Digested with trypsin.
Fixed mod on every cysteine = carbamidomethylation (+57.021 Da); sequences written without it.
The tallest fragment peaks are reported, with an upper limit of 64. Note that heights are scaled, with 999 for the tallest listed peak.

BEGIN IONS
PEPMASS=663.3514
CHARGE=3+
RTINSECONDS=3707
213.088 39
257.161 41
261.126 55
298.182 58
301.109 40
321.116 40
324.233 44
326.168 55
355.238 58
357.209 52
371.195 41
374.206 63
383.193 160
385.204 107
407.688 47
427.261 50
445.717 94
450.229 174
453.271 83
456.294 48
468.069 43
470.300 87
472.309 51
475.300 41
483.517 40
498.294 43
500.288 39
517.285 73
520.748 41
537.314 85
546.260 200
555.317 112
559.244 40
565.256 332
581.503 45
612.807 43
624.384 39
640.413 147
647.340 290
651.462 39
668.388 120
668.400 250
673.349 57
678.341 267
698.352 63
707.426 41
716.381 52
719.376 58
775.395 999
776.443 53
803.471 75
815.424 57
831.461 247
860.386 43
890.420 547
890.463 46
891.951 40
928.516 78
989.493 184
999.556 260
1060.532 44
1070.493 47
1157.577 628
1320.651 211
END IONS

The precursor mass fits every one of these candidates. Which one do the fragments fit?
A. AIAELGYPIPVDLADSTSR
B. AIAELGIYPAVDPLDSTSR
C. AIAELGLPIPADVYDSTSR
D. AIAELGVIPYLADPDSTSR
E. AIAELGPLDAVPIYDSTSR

Answer: B
Matched b and y ions stand at 8 for A, 17 for B, 7 for C, 5 for D and 5 for E.

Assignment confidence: 0.99
Assignments:
213.088	int(DP)
261.126	int(YP)
371.195	int(AELG)
374.206	int(IYP)
383.193	int(PAVD)
385.204	b(4)+
445.717	y(8)++
450.229	y(4)+
470.300	a(5)+
498.294	b(5)+
537.314	b(6)-H2O+
555.317	b(6)+
565.256	y(5)+
668.400	b(7)+
678.341	y(6)+
775.395	y(7)+
803.471	a(8)+
831.461	b(8)+
890.420	y(8)+
928.516	b(9)+
989.493	y(9)+
999.556	b(10)+
1060.532	y(10)+
1157.577	y(11)+
1320.651	y(12)+